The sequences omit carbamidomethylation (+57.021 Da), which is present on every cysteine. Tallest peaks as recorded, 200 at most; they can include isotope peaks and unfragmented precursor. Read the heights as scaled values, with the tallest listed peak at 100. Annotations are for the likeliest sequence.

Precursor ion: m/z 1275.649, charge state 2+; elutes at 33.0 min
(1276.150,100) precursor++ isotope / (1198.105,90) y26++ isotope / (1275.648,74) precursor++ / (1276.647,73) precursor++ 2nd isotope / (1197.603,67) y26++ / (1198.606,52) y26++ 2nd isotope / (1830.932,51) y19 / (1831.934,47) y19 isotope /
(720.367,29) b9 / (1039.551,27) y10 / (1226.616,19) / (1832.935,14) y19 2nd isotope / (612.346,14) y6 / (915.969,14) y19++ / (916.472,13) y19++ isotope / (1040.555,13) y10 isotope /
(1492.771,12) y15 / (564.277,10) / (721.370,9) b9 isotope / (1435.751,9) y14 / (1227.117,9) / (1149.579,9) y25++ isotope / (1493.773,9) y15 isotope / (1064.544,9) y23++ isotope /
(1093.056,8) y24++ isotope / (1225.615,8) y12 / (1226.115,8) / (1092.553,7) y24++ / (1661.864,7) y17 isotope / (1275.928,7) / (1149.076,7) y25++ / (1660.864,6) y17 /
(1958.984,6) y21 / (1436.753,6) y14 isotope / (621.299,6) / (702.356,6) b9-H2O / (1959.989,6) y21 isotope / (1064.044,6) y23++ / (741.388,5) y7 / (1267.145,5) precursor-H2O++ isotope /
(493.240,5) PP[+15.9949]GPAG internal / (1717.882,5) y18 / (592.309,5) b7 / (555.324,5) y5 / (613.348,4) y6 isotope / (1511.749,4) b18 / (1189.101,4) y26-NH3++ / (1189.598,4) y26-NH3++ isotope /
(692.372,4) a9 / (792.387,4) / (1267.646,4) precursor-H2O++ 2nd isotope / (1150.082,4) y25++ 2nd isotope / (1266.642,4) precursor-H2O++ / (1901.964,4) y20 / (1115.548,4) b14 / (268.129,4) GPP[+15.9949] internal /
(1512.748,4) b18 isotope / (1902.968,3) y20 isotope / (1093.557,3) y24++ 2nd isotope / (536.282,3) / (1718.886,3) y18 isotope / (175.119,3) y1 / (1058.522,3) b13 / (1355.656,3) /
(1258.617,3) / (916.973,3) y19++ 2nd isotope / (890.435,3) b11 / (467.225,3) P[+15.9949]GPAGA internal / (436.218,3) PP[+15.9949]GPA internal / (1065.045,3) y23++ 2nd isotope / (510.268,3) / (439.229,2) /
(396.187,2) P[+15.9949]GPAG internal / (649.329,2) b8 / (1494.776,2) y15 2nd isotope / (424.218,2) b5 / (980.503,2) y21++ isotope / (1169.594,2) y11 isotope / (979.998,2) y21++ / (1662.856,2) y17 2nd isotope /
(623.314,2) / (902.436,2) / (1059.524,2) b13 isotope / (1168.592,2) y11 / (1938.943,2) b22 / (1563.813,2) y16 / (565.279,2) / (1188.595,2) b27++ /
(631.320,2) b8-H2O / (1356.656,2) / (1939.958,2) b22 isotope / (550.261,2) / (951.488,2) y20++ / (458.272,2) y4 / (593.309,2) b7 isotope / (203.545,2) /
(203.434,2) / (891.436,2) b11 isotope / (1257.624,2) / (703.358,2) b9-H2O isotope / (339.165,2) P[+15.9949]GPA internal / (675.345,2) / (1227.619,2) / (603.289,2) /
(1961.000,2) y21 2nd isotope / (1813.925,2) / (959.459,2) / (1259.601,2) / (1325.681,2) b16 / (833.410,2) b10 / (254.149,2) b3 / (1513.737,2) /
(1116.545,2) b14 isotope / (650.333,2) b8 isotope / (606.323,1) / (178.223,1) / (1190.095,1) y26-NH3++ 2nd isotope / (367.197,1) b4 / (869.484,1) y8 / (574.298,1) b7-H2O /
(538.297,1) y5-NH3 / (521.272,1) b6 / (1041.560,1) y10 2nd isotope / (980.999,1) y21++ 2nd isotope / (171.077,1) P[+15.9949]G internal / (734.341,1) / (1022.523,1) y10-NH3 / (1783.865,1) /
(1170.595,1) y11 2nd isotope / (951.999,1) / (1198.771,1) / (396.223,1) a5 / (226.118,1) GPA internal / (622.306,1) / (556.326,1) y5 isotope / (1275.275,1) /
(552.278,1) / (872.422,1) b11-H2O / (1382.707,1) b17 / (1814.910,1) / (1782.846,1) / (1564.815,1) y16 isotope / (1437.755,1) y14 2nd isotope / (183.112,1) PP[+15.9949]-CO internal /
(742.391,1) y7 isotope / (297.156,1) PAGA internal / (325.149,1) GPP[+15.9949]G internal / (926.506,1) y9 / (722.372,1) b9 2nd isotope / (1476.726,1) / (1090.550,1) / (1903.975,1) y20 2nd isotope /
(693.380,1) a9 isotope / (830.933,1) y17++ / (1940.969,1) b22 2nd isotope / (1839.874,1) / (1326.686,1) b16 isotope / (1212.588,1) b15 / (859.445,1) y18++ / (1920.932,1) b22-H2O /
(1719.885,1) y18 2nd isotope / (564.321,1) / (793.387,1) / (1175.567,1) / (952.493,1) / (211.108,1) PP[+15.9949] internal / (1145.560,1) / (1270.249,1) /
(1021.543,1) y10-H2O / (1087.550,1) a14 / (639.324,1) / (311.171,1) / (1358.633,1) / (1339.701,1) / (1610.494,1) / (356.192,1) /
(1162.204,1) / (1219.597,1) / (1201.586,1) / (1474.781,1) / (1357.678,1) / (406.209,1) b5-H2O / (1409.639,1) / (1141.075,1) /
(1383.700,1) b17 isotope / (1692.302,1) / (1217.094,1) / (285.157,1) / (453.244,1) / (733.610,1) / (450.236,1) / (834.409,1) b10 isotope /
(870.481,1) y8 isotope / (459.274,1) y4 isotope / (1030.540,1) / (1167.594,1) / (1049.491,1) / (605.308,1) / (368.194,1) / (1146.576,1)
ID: VGPP[+15.9949]GPAGAP[+15.9949]GPAGPLGEP[+15.9949]GKEGPP[+15.9949]GLR
How sure: 75%

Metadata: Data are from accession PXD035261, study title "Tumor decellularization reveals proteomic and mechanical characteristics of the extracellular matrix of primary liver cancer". In terms of species, the sample is from Homo sapiens. The enzyme used for digestion was trypsin. Fragmentation was carried out by HCD, with Orbitrap Fusion Lumos as the instrument.